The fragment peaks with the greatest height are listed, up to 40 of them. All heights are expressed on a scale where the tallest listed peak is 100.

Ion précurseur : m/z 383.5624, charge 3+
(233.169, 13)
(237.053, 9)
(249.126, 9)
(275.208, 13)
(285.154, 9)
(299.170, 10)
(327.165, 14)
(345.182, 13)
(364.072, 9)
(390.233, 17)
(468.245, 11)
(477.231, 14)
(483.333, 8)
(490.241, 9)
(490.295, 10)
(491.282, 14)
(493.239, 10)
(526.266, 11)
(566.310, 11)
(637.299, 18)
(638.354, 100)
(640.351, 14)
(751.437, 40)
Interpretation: LGQVLFTDKK
Posterior probability: 99%
Modified residues: none
Monoisotopic mass: 1147.6601 Da
Precursor mass error: +4.6 ppm
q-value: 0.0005
Ions assigned: [(275.208, "y(2)"), (285.154, "int(GQV)"), (299.170, "b(3)"), (390.233, "y(3)"), (477.231, "int(LFTD)"), (491.282, "y(4)"), (638.354, "y(5)"), (751.437, "y(6)")]

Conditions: Proteins extracted in SDT buffer at 95°C, FASP digestion with trypsin, peptides extracted with formic acid/acetonitrile into PEG-preloaded vials; nanoLC (RSLC, 2-column, 108 min) DDA on timsTOF HT. The protein sample was treated with trypsin for digestion. Spectrometer: timsTOF HT.